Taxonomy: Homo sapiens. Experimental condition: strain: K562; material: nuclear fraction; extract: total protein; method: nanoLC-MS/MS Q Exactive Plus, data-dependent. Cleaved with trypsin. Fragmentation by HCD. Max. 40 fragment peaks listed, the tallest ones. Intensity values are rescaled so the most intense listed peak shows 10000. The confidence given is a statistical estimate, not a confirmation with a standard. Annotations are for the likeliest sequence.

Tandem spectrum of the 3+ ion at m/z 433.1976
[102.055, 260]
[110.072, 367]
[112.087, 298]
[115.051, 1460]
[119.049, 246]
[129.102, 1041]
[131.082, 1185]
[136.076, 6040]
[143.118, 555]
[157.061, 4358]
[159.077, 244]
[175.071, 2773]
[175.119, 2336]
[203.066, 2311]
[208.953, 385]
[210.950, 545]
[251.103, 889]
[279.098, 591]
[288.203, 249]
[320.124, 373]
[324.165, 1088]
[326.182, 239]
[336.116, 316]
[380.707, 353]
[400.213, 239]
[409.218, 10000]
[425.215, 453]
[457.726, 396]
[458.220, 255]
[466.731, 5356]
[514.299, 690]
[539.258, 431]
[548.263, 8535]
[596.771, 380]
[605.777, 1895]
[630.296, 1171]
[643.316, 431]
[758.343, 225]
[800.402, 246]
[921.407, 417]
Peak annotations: y1 +R at 175.119 | y6(2+) at 324.165 | y7(2+) +I at 380.707 | y8(2+) +G at 409.218 | y9(2+) +D at 466.731 | y10(2+) +Y at 548.263 | y11(2+) +D at 605.777 | b2 +SD at 203.066 | y6-17 at 630.296 | y8-17 at 800.402 | y8-18(2+) at 400.213 | y9-18(2+) at 457.726 | y9-17(2+) at 458.220 | y10-18(2+) at 539.258 | y11-18(2+) at 596.771 | a2 at 175.071 | internal-DY-28 at 251.103 | internal-DY at 279.098 | internal-YDG at 336.116 | immonium R-17 at 112.087 | immonium Y at 136.076
Candidate: SDYDGIGSRGDR
Assignment confidence: 99%
Other contenders: nothing close
Calculated mass: 1296.5695 Da | Mass error: +1.2 ppm | Bonds covered: 7 of 11 | Protein match: ATP-dependent RNA helicase DDX3X (DDX3X, O00571) | Residues: 102-113 | Protein's organism: Homo sapiens | Neutral mass: 1296.571 Da